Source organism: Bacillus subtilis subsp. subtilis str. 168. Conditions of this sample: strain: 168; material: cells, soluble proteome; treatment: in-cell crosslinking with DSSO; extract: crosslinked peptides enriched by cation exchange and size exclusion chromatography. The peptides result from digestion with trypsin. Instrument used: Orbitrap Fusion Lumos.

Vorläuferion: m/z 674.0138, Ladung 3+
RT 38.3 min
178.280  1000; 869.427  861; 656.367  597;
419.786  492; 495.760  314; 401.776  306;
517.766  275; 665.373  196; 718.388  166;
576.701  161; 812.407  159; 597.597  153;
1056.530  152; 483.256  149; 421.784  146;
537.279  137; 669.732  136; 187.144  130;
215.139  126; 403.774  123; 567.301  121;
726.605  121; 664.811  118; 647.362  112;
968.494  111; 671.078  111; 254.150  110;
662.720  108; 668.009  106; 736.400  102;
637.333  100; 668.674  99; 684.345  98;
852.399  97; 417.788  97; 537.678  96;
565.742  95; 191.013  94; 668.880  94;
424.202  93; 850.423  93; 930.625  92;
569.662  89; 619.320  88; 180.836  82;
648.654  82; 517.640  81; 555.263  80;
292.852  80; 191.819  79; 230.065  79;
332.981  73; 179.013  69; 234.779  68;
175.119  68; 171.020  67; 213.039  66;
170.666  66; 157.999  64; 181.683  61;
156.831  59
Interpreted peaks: y1 (175.12) | y4 (537.28) | y5 (684.35) | y6 (812.41) | y7 (869.43) | y8 (968.49) | b6 (637.33) | b7 (736.40) | b9^2+ (483.26) | y7-NH3 (852.40) | b6-H2O (619.32) | b7-H2O (718.39) | b10-H2O^2+ (517.77) | b11-H2O^2+ (567.30) | precursor-H2O^3+ (668.01)
Best hit: AVHEVTVTQSVGQFNTFR (confidence 0.99)
Chemical formula: C89H138N26O28
Theoretical neutral mass: 2019.0174 Da
Precursor error: +1.1 ppm
Matched intensity: 28%
Protein: RsbT co-antagonist protein RsbRD (rsbRD, P54504)
Position in protein: 79-96
Precursor neutral mass: 2019.020 Da